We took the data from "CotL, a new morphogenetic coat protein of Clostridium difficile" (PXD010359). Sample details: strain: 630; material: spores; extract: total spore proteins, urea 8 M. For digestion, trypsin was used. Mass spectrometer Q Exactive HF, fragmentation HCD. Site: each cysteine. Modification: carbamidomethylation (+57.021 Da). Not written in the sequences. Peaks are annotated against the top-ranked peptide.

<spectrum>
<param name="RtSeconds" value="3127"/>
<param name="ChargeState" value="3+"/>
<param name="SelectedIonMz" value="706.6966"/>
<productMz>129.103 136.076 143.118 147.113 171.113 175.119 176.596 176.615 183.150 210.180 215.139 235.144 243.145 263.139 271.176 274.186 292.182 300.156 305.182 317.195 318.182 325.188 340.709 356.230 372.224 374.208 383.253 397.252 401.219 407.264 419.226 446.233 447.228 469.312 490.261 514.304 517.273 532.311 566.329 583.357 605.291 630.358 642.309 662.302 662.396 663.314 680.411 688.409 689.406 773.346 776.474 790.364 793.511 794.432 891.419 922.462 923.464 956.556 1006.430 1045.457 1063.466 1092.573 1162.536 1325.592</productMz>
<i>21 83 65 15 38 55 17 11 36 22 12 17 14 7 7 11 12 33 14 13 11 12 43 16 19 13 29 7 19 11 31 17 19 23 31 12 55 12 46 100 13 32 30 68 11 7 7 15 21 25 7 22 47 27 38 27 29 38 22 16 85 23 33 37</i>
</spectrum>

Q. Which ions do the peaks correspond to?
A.
- 129.103: y1-H2O
- 136.076: immonium Y
- 147.113: y1
- 235.144: internal-YV-CO
- 243.145: b2
- 263.139: internal-YV
- 292.182: b5++
- 305.182: y3
- 325.188: internal-INP
- 340.709: b6++
- 356.230: b3
- 374.208: internal-PIY
- 397.252: b7++
- 401.219: y4-H2O
- 419.226: y4
- 469.312: b4
- 490.261: y5
- 566.329: b5-NH3
- 583.357: b5
- 605.291: y6
- 662.302: y7
- 662.396: b6-H2O
- 680.411: b6
- 773.346: y8-NH3
- 776.474: b7-NH3
- 790.364: y8
- 891.419: y9
- 956.556: b8
- 1045.457: y11-H2O
- 1063.466: y11
- 1162.536: y12
- 1325.592: y13

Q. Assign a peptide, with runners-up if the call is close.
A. NKLINPIYVGDTQGDANSAK
Assignment confidence: very strong

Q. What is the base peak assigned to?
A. The signal at m/z 583.357 corresponds to b5, namely the first 5 residues (NKLIN), charge 1+.

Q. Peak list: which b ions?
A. b2, b3, b4, b5, b6, b7 and b8.

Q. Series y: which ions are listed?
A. y1, y3, y4, y5, y6, y7, y8, y9, y11, y12 and y13.